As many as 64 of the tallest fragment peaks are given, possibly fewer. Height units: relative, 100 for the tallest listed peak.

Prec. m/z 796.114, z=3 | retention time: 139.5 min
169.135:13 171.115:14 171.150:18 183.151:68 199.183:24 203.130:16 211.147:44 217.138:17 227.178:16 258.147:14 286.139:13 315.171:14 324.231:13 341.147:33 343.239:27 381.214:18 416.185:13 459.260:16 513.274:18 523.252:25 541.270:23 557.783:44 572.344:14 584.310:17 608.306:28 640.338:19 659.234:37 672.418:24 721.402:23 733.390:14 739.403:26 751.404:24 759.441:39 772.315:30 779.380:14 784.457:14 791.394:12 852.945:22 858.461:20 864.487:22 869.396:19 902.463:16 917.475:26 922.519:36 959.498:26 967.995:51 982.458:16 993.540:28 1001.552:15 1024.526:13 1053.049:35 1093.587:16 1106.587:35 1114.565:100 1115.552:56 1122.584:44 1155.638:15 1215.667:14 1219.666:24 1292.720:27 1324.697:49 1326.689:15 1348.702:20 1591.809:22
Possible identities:
* SLSIHQLAAQGELDQLKEHLR (prob. 30%)
Neutral mass: 2385.320 Da
Annotation:
| m/z | ion |
|---|---|
| 1106.587 | b_11 |
| 993.540 | y_17^2 |
| 1591.809 | b_15 |
| 852.945 | b_16^2 |
| 1348.702 | b_13 |
| 381.214 | b_7-18^2 |
| 1093.587 | y_19^2 |
| 733.390 | y_12^2 |

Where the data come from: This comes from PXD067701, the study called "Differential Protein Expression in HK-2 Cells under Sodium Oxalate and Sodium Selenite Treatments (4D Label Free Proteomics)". Source species: Homo sapiens. Conditions of this sample: strain: HK-2; material: cells. Digest: trypsin. Acquired on Q Exactive with HCD.